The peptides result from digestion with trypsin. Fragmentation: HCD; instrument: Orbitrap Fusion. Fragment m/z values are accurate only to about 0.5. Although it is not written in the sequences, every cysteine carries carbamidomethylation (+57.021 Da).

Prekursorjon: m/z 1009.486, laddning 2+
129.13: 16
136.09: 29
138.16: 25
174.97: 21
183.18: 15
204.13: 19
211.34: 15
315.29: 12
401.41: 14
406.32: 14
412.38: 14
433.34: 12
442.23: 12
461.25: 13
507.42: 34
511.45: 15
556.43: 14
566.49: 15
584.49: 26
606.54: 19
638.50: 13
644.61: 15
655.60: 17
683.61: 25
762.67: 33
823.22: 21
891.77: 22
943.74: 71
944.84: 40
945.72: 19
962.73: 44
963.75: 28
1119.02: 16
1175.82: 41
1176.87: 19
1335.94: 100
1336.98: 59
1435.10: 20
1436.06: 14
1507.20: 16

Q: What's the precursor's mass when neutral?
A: Evaluating 2 × (m/z − 1.00728) gives 2016.957 Da.

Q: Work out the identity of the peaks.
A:
y4	406.32
y5 +T	507.42
y6 +V	606.54
y8 +GV	762.67
y9 +E	891.77
y10 +A	962.73
y12 +GV	1119.02
y13 +G	1175.82
y14 +C	1335.94
y15 +V	1435.10
y17²⁺ +PL	823.22
b7	584.49
b8 +V	683.61
b7-H2O	566.49
a7	556.43
a8	655.60
y10 iso1	963.75
y13 iso1	1176.87
y14 iso1	1336.98
y15 iso1	1436.06

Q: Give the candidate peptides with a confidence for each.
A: GDSGGPLVCGGVAEGVVTSGSR
Conf.: 0.99

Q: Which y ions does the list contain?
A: y4, y5, y6, y8, y9, y10, y12, y13, y14, y15 and y17.

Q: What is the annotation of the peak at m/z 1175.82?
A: m/z 1175.82, ion y13, the last 13 residues (GGVAEGVVTSGSR), charge 1+.